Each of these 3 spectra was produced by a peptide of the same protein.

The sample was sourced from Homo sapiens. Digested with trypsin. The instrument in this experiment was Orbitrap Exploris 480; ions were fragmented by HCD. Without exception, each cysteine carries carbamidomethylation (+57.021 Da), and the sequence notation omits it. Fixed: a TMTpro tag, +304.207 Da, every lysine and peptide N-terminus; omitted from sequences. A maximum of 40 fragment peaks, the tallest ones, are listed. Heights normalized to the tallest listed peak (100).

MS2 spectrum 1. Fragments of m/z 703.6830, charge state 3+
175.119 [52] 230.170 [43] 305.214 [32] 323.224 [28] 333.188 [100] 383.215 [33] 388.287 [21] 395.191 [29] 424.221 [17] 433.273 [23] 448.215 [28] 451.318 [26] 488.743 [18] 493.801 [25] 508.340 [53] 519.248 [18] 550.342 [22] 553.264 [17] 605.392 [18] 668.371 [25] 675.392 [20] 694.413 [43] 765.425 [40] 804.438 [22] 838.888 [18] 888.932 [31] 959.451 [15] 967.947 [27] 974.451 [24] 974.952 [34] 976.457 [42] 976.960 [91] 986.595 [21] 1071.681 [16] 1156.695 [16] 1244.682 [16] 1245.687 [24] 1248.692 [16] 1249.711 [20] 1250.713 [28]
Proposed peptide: QLEEAEEEATRAN[Deamidated]ASR
P(correct): 99%
Not ruled out: nothing close
Fragment ions:
175.119 [52][y1] 230.170 [43][unassigned] 305.214 [32][whole tag] 323.224 [28][unassigned] 333.188 [100][y3] 383.215 [33][unassigned] 388.287 [21][unassigned] 395.191 [29][unassigned] 424.221 [17][y8++] 433.273 [23][b1] 448.215 [28][y4] 451.318 [26][unassigned] 488.743 [18][y9++] 493.801 [25][unassigned] 508.340 [53][unassigned] 519.248 [18][y5] 550.342 [22][unassigned] 553.264 [17][y10++] 605.392 [18][unassigned] 668.371 [25][unassigned] 675.392 [20][b3] 694.413 [43][unassigned] 765.425 [40][unassigned] 804.438 [22][b4] 838.888 [18][y15++] 888.932 [31][b13++] 959.451 [15][y9-NH3] 967.947 [27][unassigned] 974.451 [24][unassigned] 974.952 [34][unassigned] 976.457 [42][unassigned] 976.960 [91][unassigned] 986.595 [21][unassigned] 1071.681 [16][unassigned] 1156.695 [16][unassigned] 1244.682 [16][unassigned] 1245.687 [24][unassigned] 1248.692 [16][unassigned] 1249.711 [20][unassigned] 1250.713 [28][unassigned]

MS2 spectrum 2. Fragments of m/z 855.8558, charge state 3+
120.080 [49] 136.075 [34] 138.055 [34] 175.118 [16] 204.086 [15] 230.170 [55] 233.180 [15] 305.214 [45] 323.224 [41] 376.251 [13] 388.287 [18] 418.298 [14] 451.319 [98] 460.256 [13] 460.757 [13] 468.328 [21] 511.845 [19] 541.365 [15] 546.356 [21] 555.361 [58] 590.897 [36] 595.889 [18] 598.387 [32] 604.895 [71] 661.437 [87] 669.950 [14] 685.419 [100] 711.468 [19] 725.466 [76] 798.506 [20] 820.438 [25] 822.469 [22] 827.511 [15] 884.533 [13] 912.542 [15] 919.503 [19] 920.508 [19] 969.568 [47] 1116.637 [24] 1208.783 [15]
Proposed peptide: KVVSSVLQFGNISFK
P(correct): 99%
Not ruled out: nothing close
Fragment ions:
120.080 [49][immonium F] 136.075 [34][unassigned] 138.055 [34][unassigned] 175.118 [16][unassigned] 204.086 [15][unassigned] 230.170 [55][unassigned] 233.180 [15][unassigned] 305.214 [45][whole tag] 323.224 [41][unassigned] 376.251 [13][unassigned] 388.287 [18][unassigned] 418.298 [14][unassigned] 451.319 [98][y1] 460.256 [13][unassigned] 460.757 [13][unassigned] 468.328 [21][b3++] 511.845 [19][b4++] 541.365 [15][unassigned] 546.356 [21][b5-H2O++] 555.361 [58][b5++] 590.897 [36][unassigned] 595.889 [18][b6-H2O++] 598.387 [32][y2] 604.895 [71][b6++] 661.437 [87][b7++] 669.950 [14][unassigned] 685.419 [100][y3] 711.468 [19][unassigned] 725.466 [76][b8++] 798.506 [20][y4] 820.438 [25][unassigned] 822.469 [22][unassigned] 827.511 [15][b10++] 884.533 [13][b11++] 912.542 [15][y5] 919.503 [19][unassigned] 920.508 [19][unassigned] 969.568 [47][y6] 1116.637 [24][y7] 1208.783 [15][b6]

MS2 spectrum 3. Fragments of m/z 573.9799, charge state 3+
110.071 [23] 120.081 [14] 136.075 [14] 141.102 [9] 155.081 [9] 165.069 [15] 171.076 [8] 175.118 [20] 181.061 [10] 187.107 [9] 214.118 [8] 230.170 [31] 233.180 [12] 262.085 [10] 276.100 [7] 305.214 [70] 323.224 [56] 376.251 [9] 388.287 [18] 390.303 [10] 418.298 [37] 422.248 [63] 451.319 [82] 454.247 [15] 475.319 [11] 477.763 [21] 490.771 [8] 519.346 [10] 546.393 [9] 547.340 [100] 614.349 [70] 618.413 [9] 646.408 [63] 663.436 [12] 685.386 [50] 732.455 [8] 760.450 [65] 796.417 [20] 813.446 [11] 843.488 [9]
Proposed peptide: LEVNM[Oxidation]QAM[Dioxidation]K
P(correct): 90%
Not ruled out: nothing close
Fragment ions:
110.071 [23][unassigned] 120.081 [14][unassigned] 136.075 [14][unassigned] 141.102 [9][unassigned] 155.081 [9][unassigned] 165.069 [15][unassigned] 171.076 [8][unassigned] 175.118 [20][unassigned] 181.061 [10][unassigned] 187.107 [9][unassigned] 214.118 [8][internal VN] 230.170 [31][unassigned] 233.180 [12][unassigned] 262.085 [10][internal NM[Oxidation]] 276.100 [7][internal M[Oxidation]Q] 305.214 [70][whole tag] 323.224 [56][unassigned] 376.251 [9][unassigned] 388.287 [18][unassigned] 390.303 [10][a1] 418.298 [37][b1] 422.248 [63][unassigned] 451.319 [82][y1] 454.247 [15][unassigned] 475.319 [11][unassigned] 477.763 [21][unassigned] 490.771 [8][unassigned] 519.346 [10][a2] 546.393 [9][unassigned] 547.340 [100][b2] 614.349 [70][y2] 618.413 [9][a3] 646.408 [63][b3] 663.436 [12][unassigned] 685.386 [50][y3] 732.455 [8][a4] 760.450 [65][b4] 796.417 [20][y4-NH3] 813.446 [11][y4] 843.488 [9][b5-CH4SO]

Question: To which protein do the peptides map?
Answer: Myosin-10 (MYH10, P35580).